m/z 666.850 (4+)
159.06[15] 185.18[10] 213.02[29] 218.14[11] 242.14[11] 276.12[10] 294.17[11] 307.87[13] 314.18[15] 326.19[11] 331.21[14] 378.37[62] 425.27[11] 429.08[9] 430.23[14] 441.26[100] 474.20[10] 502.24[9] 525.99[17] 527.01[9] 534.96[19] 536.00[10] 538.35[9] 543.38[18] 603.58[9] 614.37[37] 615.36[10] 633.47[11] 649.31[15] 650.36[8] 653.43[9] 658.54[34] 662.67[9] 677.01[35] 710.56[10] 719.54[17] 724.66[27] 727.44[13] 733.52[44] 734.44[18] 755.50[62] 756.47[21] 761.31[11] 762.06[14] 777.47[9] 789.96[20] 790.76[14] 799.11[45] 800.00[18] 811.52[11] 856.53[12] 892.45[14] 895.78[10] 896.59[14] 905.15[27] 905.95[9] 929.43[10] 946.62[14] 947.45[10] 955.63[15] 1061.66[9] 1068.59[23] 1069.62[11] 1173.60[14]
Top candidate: EAWDKDKTQIHIMPDTPDIVLAK (99%)
Modifications: none
Molecular formula: C119H190N30O37S
Monoisotopic mass: 2663.3629 Da
Share of listed intensity explained: 46%
Bond coverage: 11 of 22
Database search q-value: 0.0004
From protein: Nebulin (NEB, P20929)
Order taken from the database: E1-D4, K5-H11, P14-D15, A22-K23
Explained peaks:
m/z 755.50: y7
m/z 378.37: y7++
m/z 799.11: b13++
m/z 733.52: b12++
m/z 677.01: b11++
m/z 658.54: y6
m/z 905.15: b15++
m/z 1068.59: y10
m/z 756.47: y7 isotope
m/z 534.96: y10++
m/z 543.38: y5
m/z 955.63: b16++
m/z 159.06: immonium W
m/z 314.18: y3-NH3
m/z 946.62: b16-H2O++ or a8
m/z 331.21: y3
m/z 430.23: y4
m/z 856.53: y8
m/z 218.14: y2
m/z 1069.62: y10 isotope
m/z 502.24: b4
m/z 1061.66: b18++
m/z 662.67: parent-H2O++++

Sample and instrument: The sample derives from Homo sapiens. Sample details: material: skeletal muscle biopsy; clinical group: healthy (no neuromuscular disorder); extract: whole tissue protein lysate, tryptic digest. Enzymatic digestion was performed using trypsin. Mass spectrometer: Orbitrap Fusion Lumos. Fragmentation method: HCD. Fragments were measured at unit resolution, so match them within 0.5 m/z.